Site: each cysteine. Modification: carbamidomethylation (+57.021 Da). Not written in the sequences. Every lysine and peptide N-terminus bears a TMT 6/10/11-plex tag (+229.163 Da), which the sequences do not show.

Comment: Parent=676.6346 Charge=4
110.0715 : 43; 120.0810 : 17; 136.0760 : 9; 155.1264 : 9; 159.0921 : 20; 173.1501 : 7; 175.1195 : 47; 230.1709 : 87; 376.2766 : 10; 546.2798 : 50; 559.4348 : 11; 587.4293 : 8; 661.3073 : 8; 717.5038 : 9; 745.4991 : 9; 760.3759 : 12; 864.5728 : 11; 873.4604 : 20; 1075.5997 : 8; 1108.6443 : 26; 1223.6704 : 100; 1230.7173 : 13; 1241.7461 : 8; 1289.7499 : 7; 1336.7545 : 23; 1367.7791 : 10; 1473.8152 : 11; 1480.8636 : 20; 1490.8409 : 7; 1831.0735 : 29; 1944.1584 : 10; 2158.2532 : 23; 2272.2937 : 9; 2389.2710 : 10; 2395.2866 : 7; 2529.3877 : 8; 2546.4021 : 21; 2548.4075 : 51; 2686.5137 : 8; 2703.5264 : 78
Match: KGTFTDDLHKLVDNWAR (confidence 99%)
Elemental formula: C114[13C]12H198N29[15N]3O33
Precursor error: -0.7 ppm
Share of listed intensity explained: 79%
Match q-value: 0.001
Organism: Homo sapiens
Neutral mass: 2702.509 Da
Order not fixed by the main ion series: G2-T3, F4-D6, W15-A16
Explained peaks:
* 110.0715 = imm H
* 120.0810 = imm F
* 159.0921 = imm W
* 175.1195 = y1
* 230.1709 = intact tag
* 546.2798 = y4
* 559.4348 = a1
* 587.4293 = b1
* 661.3073 = y5
* 717.5038 = a3
* 745.4991 = b3
* 760.3759 = y6
* 873.4604 = y7
* 1108.6443 = b6
* 1223.6704 = b7
* 1230.7173 = y8
* 1336.7545 = b8
* 1367.7791 = y9
* 1473.8152 = b9
* 1480.8636 = y10
* 1831.0735 = b10
* 1944.1584 = b11
* 2158.2532 = b13
* 2272.2937 = b14
* 2703.5264 = precursor

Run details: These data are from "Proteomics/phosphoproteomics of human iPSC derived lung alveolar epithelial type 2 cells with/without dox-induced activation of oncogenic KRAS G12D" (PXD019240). The sample analysed here came from Homo sapiens. Experimental condition: strain: iPSC line with NKX2-1 GFP and SFTPC tdTomato reporters; material: iPSC-derived alveolar epithelial type 2 cells; genotype: doxycycline-inducible KRAS G12D in AAVS1; extract: whole proteome; tmt mix: doxycycline vs vehicle. For digestion, trypsin was used. Measured on Q Exactive HF-X. The peak lists were processed by MaxQuant, which moves fragments of known charge to their 1+ m/z.